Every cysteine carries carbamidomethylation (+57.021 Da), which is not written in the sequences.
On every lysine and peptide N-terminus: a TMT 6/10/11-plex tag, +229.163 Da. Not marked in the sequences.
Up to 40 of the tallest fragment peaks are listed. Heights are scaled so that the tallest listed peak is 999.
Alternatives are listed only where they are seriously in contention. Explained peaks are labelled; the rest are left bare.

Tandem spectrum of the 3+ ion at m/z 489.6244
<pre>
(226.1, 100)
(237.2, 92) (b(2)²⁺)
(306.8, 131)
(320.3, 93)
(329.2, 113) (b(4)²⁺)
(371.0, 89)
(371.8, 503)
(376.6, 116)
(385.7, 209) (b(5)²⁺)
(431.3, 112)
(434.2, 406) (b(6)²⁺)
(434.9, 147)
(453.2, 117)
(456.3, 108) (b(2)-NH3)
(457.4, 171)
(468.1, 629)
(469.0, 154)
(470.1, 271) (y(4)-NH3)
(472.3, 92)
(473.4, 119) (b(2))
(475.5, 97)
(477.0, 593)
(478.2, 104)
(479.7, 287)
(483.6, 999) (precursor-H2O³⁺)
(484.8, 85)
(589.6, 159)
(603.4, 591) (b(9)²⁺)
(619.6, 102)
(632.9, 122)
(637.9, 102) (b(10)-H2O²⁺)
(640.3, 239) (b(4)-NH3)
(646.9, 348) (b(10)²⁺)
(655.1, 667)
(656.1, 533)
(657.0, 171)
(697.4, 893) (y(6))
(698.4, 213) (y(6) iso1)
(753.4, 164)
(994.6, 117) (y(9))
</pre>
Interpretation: SRPSLPLPQSR
Confidence: 0.99
Formula: C61[13C]4H112N19[15N]O18
Mass error: -3.7 ppm
Bond coverage: 6 of 10
Residues whose order the peaks leave open: S1-R2, P3-S4, L7-Q9

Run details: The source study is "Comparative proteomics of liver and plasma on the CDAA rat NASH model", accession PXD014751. Organism: Rattus norvegicus. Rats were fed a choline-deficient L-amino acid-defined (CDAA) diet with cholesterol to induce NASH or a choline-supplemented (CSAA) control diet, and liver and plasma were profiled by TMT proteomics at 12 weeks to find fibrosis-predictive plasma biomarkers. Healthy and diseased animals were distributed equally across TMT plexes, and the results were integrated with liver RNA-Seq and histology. Sample conditions: strain: Han Wistar (RjHan:WI); time: 12 weeks on diet; diet: CDAA and CSAA animals mixed in one TMT plex. Protease used: trypsin. Fragment spectra were generated by CID and measured on Orbitrap Fusion Lumos. The fragment scans are low resolution (about ±0.5 m/z).